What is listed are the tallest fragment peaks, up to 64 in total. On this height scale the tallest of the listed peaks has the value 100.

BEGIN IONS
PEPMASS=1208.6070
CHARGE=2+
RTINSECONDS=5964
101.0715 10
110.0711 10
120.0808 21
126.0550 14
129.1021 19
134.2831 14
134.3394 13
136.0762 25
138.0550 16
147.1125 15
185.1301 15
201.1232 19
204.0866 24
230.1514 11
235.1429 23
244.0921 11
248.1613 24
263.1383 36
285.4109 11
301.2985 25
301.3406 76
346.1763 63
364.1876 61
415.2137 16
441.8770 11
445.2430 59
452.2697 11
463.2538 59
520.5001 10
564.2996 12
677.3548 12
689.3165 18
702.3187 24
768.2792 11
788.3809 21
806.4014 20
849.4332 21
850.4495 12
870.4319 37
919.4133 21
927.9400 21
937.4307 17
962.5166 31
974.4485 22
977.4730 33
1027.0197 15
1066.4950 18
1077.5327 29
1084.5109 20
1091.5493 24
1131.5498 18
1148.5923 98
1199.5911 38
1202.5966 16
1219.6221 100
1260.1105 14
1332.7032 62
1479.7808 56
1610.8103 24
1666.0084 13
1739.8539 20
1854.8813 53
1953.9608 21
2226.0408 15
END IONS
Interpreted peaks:
147.1125	y1
248.1613	y2
564.2996	y5
849.4332	y7
962.5166	y8
1091.5493	y9
1148.5923	y10
1219.6221	y11
1332.7032	y12
1479.7808	y13
1610.8103	y14
1739.8539	y15
870.4319	y15 2+
1854.8813	y16
927.9400	y16 2+
1027.0197	y18 2+
1077.5327	y19 2+
263.1383	b2
364.1876	b3
463.2538	b4
677.3548	b6
806.4014	b7
937.4307	b8
1084.5109	b9
1953.9608	b17
977.4730	b17 2+
129.1021	y1-H2O
230.1514	y2-H2O
1131.5498	y10-NH3
1202.5966	y11-NH3
346.1763	b3-H2O
445.2430	b4-H2O
788.3809	b7-H2O
919.4133	b8-H2O
1066.4950	b9-H2O
235.1429	a2
1199.5911	parent-H2O 2+
201.1232	internal TV
101.0715	immonium Q
120.0808	immonium F
136.0762	immonium Y
First choice: VYTVVDEMFLAGEIRETSQTK (very high, 99%)
PTMs: none
Monoisotopic mass: 2415.1992 Da
Matched intensity: 76%
Bond coverage: 17 of 20
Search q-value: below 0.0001
Protein: AP-2 complex subunit sigma (Ap2s1, P62743)
Species: Mus musculus
Observed mass: 2415.199 Da
Order taken from the database: V1-Y2, R15-E16, S18-Q19

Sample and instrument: Organism: Mus musculus. Experimental condition: strain: C57BL/10J; extract: SDS lysate, MED FASP LysC and trypsin digest. The peptides result from digestion with trypsin. Precursors were fragmented using HCD; instrument: Q Exactive HF.